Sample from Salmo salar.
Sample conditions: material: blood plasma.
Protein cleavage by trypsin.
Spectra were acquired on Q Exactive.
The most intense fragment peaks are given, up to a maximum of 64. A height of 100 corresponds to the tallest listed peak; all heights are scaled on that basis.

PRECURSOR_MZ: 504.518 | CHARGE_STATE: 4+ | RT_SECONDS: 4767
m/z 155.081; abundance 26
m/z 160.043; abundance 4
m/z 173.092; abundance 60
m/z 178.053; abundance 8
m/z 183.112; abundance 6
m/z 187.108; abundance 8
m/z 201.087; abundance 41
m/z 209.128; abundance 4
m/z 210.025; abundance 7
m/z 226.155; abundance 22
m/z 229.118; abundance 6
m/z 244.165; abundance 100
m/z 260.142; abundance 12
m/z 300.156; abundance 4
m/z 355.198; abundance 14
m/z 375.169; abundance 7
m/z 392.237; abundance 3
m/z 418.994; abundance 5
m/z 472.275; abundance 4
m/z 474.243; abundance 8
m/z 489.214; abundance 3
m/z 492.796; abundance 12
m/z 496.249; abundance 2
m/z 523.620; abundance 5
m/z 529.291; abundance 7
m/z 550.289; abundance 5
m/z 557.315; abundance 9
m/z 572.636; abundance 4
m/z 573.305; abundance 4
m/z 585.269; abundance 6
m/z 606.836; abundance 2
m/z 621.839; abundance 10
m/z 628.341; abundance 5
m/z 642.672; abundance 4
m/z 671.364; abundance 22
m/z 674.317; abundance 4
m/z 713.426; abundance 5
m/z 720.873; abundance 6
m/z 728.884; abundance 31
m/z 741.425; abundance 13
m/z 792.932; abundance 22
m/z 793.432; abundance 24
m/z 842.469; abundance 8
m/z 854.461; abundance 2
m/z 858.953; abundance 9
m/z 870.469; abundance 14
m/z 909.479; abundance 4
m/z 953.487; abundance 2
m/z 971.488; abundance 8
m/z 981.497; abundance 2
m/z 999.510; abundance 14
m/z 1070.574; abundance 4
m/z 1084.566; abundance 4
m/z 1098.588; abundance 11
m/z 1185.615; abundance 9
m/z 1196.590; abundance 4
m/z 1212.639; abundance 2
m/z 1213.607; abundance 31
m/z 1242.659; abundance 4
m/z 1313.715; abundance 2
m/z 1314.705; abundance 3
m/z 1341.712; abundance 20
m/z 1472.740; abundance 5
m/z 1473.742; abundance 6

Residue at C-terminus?
Lysine [K].

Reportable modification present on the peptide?
No, none.

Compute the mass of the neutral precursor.
2014.043 Da, which is the difference m/z − 1.00728 multiplied by 4.

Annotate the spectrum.
244.165 -> y2 +PK, 187.108 -> y3²⁺ +E, 492.796 -> y8²⁺, 557.315 -> y9²⁺ +E, 1242.659 -> y10 +E, 621.839 -> y10²⁺, 671.364 -> y11²⁺ +V, 728.884 -> y12²⁺ +D, 792.932 -> y13²⁺ +K, 572.636 -> y14³⁺ +M, 201.087 -> b2 +AE, 300.156 -> b3 +V, 674.317 -> b6 +MKD, 226.155 -> y2-H2O, 355.198 -> y3-H2O, 173.092 -> a2, 229.118 -> EV internal, 260.142 -> MK internal, 375.169 -> MKD internal, 793.432 -> y13²⁺ 13C

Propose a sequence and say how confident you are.
AEVMKDVEELRTQLEPK
Confidence in the match: confident
Runners-up: none

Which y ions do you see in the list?
y2, y3, y8, y9, y10, y11, y12, y13 and y14.